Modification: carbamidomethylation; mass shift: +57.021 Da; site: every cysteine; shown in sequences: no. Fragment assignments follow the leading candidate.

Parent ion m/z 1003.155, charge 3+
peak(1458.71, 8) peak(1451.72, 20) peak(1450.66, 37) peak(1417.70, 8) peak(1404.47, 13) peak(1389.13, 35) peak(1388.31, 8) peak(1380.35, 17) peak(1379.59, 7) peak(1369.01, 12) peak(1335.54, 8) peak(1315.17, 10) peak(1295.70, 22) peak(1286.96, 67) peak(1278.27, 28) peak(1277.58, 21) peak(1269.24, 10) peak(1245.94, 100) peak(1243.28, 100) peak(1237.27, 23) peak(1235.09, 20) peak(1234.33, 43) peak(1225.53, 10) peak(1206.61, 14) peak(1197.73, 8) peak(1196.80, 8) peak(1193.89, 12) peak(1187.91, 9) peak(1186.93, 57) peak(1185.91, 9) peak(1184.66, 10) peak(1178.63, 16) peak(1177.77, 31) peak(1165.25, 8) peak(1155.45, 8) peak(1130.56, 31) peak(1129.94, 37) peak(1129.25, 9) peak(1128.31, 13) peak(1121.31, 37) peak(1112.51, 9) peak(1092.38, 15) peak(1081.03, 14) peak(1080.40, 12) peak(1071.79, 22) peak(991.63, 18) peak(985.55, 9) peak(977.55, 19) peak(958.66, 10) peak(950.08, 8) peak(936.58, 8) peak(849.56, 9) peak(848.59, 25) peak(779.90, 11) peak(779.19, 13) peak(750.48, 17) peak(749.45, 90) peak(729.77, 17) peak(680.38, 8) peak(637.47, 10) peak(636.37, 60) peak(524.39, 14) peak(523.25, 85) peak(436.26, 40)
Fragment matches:
436.26 y4+
523.25 y5+
636.37 y6+
749.45 y7+
848.59 y8+
977.55 y9+
1206.61 y11+
1335.54 y12+
1450.66 y13+
1245.94 y22++
1404.47 y25++
1458.71 b13+
729.77 b13++
958.66 b17++
1080.40 b19++
1129.94 b20++
1186.93 b21++
1243.28 b22++
1286.96 b23++
1315.17 b24++
1389.13 b25++
1177.77 b21-H2O++
1234.33 b22-H2O++
1277.58 b23-H2O++
1379.59 b25-H2O++
524.39 y5+ M+1
637.47 y6+ M+1
750.48 y7+ M+1
849.56 y8+ M+1
1451.72 y13+ M+1
Suggested sequence: VTAFVPHDGCLNFVDENDEVLLSGFGR
Match probability: 99%
Mods: only the fixed ones | Share of listed intensity explained: 68% | From protein: Small ribosomal subunit protein uS12A (rps23, P0CT75) | Residues whose order the peaks leave open: V1-T2, A3-V5, P6-F13, G26-R27

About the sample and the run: Source organism: Schizosaccharomyces pombe. Experimental condition: treatment: Dri1-Rhs1 complex pull-down. Digestion was done with trypsin. Source instrument: LTQ Orbitrap. Fragment m/z values are accurate only to about 0.5.